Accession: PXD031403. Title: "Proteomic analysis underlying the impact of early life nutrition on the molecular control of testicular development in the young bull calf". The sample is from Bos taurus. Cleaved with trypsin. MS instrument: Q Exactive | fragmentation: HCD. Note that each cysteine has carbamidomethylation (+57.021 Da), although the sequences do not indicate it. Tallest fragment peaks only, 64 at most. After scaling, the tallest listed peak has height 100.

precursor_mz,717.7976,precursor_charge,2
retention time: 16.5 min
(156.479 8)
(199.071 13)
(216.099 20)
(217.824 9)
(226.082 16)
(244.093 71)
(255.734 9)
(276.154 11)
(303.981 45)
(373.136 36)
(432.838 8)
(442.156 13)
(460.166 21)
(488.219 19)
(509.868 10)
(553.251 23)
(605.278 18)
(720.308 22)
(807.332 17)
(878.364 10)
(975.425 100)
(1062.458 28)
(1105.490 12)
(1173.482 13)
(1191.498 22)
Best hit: NEESPASDEAEEK (confidence 99%)
PTMs: none
Chemical formula: C56H87N15O29
Explained intensity: 76%
Stretches of unproven order: N1-E2, E9-E11, E12-K13
Peak identities:
(156.479 8) [n/a]
(199.071 13) [n/a]
(216.099 20) [a2]
(217.824 9) [n/a]
(226.082 16) [b2-H2O]
(244.093 71) [b2]
(255.734 9) [n/a]
(276.154 11) [y2]
(303.981 45) [n/a]
(373.136 36) [b3]
(432.838 8) [n/a]
(442.156 13) [b4-H2O]
(460.166 21) [b4]
(488.219 19) [y9++]
(509.868 10) [n/a]
(553.251 23) [n/a]
(605.278 18) [y5]
(720.308 22) [y6]
(807.332 17) [y7]
(878.364 10) [y8]
(975.425 100) [y9]
(1062.458 28) [y10]
(1105.490 12) [n/a]
(1173.482 13) [y11-H2O]
(1191.498 22) [y11]